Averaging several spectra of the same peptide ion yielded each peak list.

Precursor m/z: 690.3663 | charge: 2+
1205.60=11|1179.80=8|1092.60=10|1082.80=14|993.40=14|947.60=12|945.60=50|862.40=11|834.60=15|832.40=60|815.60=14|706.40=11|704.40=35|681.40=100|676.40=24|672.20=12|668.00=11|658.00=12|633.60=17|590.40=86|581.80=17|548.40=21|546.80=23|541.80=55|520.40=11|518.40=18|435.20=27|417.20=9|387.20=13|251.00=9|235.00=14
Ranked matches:
1. (ac)-ASPHLQWMVIR (very high, 99%)
PTMs: acetylation on the N-terminus
Formula: C63H98N18O15S
Calculated mass: 1378.7180 Da
Cleavages seen: 9 of 10
Identified fragments:
ion	m/z
y3	387.20
y4	518.40
y5	704.40
y6	832.40
y7	945.60
y8	1082.80
y8²⁺	541.80
y9	1179.80
y9²⁺	590.40
b4	435.20
b5	548.40
b6	676.40
b7	862.40
b8	993.40
b9	1092.60
b9²⁺	546.80
b10	1205.60
b4-H2O	417.20
prec-H2O²⁺	681.40

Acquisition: Source species: Danio rerio. Method used for fragmentation: CID. The fragment scans are low resolution (about ±0.5 m/z).